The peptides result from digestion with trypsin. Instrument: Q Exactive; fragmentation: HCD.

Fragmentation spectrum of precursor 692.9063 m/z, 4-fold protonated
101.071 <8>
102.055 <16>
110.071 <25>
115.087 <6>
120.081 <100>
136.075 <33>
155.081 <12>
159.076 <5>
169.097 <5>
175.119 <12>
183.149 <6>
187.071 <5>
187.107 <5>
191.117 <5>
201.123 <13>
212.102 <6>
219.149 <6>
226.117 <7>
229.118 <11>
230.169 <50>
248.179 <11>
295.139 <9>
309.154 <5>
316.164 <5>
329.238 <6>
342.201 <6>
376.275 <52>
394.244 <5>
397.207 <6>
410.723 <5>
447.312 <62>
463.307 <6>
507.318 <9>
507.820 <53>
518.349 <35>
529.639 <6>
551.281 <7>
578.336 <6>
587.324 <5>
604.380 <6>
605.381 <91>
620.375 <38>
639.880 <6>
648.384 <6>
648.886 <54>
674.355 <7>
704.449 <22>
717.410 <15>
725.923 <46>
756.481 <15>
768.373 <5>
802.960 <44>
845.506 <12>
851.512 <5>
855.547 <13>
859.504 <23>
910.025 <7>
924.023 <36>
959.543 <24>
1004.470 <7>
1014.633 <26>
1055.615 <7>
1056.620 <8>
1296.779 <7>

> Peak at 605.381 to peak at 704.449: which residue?
Taking the difference yields 99.068, in agreement with valine (V), residue mass 99.068.

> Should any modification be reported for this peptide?
Yes, modified as follows: a TMT 6/10/11-plex tag on the N-terminus, a TMT 6/10/11-plex tag on K4 and a TMT 6/10/11-plex tag on K21.

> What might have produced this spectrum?
1. (tmt)-AQLK(tmt)DPQGPGPGLEAFVSAAK(tmt) (confident, 99%)

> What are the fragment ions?
376.28 is y1; 447.31 is y2; 518.35 is y3; 605.38 is y4; 704.45 is y5; 851.51 is y6; 1014.63 is b5; 507.82 is b5^2+; 620.38 is b7^2+; 648.89 is b8^2+; 725.92 is b10^2+; 802.96 is b12^2+; 859.50 is b13^2+; 924.02 is b14^2+; 959.54 is b15^2+; 639.88 is b8-18^2+; 717.41 is b10-17^2+; 155.08 is int. GP; 159.08 is int. SA; 169.10 is int. VS-18; 187.11 is int. VS; 212.10 is int. GPG; 226.12 is int. PQ; 309.15 is int. GPGP; 397.21 is int. PGLE; 551.28 is int. PGPGLE; 101.07 is imm. Q; 102.06 is imm. E; 120.08 is imm. F; 230.17 is whole tag

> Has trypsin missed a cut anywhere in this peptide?
1, C-terminal to K4.

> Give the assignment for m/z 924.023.
Peak m/z 924.023 -> b14^2+: the first 14 residues (AQLKDPQGPGPGLE), charge 2+.

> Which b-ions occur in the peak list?
b5, b7, b8, b10, b12, b13, b14 and b15.

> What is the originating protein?
Nucleolar pre-ribosomal-associated protein 1 (URB1, O60287), residues 37 to 57.